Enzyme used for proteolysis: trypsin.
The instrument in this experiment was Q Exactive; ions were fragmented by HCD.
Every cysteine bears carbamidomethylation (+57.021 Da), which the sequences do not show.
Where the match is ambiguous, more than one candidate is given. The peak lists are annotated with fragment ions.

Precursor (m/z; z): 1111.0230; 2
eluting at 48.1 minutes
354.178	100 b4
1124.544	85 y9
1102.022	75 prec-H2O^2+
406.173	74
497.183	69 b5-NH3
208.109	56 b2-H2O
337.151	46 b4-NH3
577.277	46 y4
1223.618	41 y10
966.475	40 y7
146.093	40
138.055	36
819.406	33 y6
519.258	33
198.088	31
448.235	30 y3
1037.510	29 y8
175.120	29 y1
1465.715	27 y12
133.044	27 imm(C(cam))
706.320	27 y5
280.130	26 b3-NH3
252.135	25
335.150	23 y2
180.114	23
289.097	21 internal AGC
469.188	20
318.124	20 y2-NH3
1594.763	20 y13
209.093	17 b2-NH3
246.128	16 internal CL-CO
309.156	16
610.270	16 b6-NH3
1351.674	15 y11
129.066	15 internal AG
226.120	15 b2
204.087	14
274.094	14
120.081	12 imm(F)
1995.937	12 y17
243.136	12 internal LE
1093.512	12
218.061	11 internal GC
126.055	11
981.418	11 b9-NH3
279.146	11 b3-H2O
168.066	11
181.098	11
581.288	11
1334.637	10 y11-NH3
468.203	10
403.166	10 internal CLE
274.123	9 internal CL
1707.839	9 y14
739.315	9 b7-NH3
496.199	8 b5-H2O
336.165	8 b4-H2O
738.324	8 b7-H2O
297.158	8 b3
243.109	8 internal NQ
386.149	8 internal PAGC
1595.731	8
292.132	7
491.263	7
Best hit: QPAGCLENQVSAFLEEICR, probability 99%
Mods: only the fixed ones
Theoretical neutral mass: 2220.0303 Da
Matched intensity: 73%
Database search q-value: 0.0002
Residues the ladder does not order: Q1-P2